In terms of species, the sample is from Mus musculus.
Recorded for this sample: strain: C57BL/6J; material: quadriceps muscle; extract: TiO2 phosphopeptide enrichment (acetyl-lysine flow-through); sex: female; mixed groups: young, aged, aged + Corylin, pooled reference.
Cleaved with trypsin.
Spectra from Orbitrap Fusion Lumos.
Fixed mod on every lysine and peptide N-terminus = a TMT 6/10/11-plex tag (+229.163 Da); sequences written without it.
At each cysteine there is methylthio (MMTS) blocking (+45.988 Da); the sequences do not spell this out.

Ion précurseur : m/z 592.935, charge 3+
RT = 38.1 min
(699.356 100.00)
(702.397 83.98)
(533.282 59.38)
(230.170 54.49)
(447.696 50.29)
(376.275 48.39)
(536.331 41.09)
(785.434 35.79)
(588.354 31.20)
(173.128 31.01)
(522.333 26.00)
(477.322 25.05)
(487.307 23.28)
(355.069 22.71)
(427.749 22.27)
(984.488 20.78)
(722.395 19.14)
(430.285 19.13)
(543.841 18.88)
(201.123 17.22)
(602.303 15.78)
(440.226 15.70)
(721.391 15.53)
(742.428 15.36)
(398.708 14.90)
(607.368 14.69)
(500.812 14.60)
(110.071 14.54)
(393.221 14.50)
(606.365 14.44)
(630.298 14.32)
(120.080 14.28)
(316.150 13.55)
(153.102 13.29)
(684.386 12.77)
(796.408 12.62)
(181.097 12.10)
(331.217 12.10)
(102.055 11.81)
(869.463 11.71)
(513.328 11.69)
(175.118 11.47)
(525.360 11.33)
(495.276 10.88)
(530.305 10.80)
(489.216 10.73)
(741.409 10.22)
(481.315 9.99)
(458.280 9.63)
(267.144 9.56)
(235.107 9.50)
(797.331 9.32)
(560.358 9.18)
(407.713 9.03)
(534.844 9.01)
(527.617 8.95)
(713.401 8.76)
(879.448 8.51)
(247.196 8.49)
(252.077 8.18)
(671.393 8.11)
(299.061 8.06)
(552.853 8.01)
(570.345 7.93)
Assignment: TVGTNT(ph)PPS(ph)PGFGR
Match probability: 99%
Formula: C68[13C]4H116N19[15N]O28P2
Explained intensity: 48%
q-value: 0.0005
Precursor neutral mass: 1775.783 Da
Order not shown by the fragments: P8-S9, P10-G13
Interpreted peaks: {"y1": 175.12, "y5": 533.28, "y5++": 267.14, "y7": 797.33, "y8++": 447.70, "b1": 331.22, "b2": 430.29, "b3": 487.31, "b4": 588.35, "b5": 702.40, "y6-H3PO4": 602.30, "y7-H3PO4": 699.36, "y8-H3PO4": 796.41, "y8-H3PO4++": 398.71, "y9-H3PO4++": 489.22, "b4-H2O": 570.35, "b5-H2O": 684.39, "b6-H3PO4": 785.43, "a4": 560.36, "immonium F": 120.08, "whole tag": 230.17}